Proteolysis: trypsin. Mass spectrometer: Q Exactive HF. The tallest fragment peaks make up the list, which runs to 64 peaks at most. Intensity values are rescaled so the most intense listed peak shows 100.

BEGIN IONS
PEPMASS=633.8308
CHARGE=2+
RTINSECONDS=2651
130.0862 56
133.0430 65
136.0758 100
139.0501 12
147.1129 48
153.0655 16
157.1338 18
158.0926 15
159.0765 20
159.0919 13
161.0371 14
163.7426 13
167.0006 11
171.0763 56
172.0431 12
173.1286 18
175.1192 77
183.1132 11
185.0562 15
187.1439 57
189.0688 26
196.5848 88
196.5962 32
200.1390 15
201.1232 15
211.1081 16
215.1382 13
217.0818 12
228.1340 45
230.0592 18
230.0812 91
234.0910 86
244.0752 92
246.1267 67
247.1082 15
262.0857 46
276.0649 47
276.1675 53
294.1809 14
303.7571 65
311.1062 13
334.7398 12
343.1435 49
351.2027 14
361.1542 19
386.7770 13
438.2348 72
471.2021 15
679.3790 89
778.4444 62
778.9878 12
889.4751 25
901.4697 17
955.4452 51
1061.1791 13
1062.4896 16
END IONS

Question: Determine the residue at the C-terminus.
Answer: K = lysine.

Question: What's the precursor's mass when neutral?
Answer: In daltons, 1265.647, from (m/z − 1.00728) × 2.

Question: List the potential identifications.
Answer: C(+57.02)TVQVGAISGFK [confident, 99%]

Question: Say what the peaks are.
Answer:
b2-H2O: 244.0752
y7: 679.3790
a2: 234.0910
y4: 438.2348
a1: 133.0430
y8: 778.4444
y1-NH3: 130.0862
b3-H2O: 343.1435
y1: 147.1129
b2: 262.0857
internal VGA: 228.1340
y9-NH3: 889.4751
b3: 361.1542
b4-H2O: 471.2021
y2: 294.1809
y3: 351.2027

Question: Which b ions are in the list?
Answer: b2 and b3.

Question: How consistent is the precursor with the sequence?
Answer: The m/z should be 633.8292 in theory, so the error is +2.6 ppm.